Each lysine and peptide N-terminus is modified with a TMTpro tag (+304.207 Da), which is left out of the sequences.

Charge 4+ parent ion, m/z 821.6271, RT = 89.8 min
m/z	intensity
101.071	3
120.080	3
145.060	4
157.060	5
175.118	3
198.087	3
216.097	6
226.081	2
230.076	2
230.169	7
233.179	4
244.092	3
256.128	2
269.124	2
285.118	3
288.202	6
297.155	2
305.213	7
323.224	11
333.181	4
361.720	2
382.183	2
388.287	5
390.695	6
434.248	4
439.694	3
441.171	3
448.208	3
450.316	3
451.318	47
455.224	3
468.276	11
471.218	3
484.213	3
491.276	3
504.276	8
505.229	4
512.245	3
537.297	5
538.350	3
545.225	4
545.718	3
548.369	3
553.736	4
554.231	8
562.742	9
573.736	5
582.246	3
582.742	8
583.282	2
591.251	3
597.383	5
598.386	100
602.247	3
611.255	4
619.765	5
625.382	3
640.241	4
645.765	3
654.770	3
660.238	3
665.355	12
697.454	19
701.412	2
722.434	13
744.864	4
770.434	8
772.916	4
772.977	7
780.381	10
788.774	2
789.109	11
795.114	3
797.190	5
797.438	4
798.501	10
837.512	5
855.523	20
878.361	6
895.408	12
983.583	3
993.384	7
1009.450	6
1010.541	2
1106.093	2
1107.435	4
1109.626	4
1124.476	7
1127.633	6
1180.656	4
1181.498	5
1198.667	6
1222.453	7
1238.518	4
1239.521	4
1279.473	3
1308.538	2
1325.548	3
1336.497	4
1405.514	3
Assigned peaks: 451.318 [y1], 598.386 [y2], 697.454 [y3], 798.501 [y4], 855.523 [y5], 983.583 [y6], 1127.633 [y8], 1198.667 [y9], 468.276 [b1], 878.361 [b4], 993.384 [b5], 1107.435 [b6], 1222.453 [b7], 1279.473 [b8], 1336.497 [b9], 837.512 [y5-H2O], 1109.626 [y8-H2O], 1180.656 [y9-H2O], 537.297 [b2-H3PO4], 665.355 [b3-H3PO4], 780.381 [b4-H3PO4], 895.408 [b5-H3PO4], 1009.450 [b6-H3PO4], 1124.476 [b7-H3PO4], 1181.498 [b8-H3PO4], 1238.518 [b9-H3PO4], 1325.548 [b10-H3PO4], 1405.514 [b10-H2O], 145.060 [int GS], 198.087 [int SQ-H2O], 216.097 [int SQ], 230.076 [int DN], 244.092 [int QD], 101.071 [Imm-Q], 120.080 [Imm-F], 305.213 [tag ion], 1239.521 [b9-H3PO4 iso1]
Sequence: YS(ph)QDDNDGGSSSSGASSVAGSQGTVFK
Reliability: secure
Modified residues: phosphorylation on S2
Error: -0.5 ppm
Intensity explained: 58%
Bonds covered: 15 of 26
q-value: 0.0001
Measured neutral mass: 3282.479 Da
Order taken from the database: S2-D4, S10-V18, G20-S21

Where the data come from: Sample conditions: fraction: 1. The peptides come from proteins digested with trypsin. The fragments were produced by HCD.